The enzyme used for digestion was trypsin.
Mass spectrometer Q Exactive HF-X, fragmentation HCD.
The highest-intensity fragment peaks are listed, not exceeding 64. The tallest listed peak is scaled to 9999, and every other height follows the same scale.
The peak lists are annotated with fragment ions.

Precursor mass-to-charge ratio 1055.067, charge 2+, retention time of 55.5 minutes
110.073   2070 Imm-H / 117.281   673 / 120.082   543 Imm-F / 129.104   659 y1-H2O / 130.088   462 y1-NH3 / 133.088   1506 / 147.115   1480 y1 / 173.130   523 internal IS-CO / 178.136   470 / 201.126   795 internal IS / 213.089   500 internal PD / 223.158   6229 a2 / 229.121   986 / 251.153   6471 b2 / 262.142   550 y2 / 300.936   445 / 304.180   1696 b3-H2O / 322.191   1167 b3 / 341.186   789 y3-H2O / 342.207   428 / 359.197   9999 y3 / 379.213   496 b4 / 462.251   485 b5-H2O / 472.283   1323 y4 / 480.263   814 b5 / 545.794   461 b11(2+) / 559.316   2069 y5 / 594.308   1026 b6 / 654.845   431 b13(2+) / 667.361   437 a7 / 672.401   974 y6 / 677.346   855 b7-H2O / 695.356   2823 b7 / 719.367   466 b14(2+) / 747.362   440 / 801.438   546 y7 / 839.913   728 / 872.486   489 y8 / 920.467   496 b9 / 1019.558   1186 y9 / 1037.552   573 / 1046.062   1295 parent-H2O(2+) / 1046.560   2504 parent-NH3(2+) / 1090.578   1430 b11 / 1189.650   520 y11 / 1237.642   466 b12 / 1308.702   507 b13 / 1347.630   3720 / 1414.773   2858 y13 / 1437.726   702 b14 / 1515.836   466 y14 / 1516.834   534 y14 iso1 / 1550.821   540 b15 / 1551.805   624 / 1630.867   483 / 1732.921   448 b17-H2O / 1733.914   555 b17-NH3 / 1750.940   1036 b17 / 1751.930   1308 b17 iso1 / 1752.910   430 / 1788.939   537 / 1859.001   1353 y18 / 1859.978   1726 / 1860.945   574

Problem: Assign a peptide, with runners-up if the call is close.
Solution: HIAGTNTPQGIFAEISLPDK
ID confidence: secure

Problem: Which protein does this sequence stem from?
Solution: RNA methyltransferase (KII88_01625, A0AB35FX70, Leuconostoc gelidum), residues 81 to 100 (not unique: other genes encoding it, 1).